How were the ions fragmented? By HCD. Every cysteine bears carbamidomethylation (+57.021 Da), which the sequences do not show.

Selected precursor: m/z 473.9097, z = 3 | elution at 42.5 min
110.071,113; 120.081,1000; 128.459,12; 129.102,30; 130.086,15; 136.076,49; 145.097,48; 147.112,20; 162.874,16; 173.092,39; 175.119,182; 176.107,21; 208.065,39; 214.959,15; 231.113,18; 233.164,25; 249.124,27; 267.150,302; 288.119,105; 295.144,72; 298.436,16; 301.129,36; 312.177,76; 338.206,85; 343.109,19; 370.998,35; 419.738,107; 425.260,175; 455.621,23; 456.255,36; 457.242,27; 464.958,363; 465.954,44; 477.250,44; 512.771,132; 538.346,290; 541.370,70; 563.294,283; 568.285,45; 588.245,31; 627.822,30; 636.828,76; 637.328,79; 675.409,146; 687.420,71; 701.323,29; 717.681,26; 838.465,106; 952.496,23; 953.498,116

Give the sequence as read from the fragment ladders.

Precursor neutral mass is 1418.707 Da (m/z 473.9097, charge state 3+).

Start at 19.018 (water plus a proton) and follow the y series from the C-terminus:
y1 175.119: +156.101 = R
y2 312.177: +137.058 = H
y3 425.260: +113.083 = L/I
y4 538.346: +113.086 = L/I
y5 675.409: +137.063 = H
y6 838.465: +163.056 = Y
y7 953.498: +115.033 = D
Delta mass, final y ion to intact peptide (MH+): 466.22 = a stretch of undetermined residues

Partial sequence: [gap 466.22]DYHLLHR. L is written for L/I.

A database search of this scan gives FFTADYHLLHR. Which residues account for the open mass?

466.22 Da is FFTA, whose residues add up to 466.222.
Whole peptide: calculated 1418.710 Da, measured 1418.707.

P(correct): 99%
Peak labels:
y1 +R: 175.119
y2 +H: 312.177
y3 +L: 425.260
y4 +L: 538.346
y5 +H: 675.409
y5++: 338.206
y6 +Y: 838.465
y6++: 419.738
y7 +D: 953.498
y7++: 477.250
y8++ +A: 512.771
y9++ +T: 563.294
y10++ +F: 636.828
b2 +FF: 295.144
y10-H2O++: 627.822
a2: 267.150
int TA-CO: 145.097
int TA: 173.092
int FT-H2O: 231.113
int FT: 249.124
int TAD: 288.119
int YH: 301.129
immonium H: 110.071
immonium F: 120.081
immonium Y: 136.076
y10++ M+1: 637.328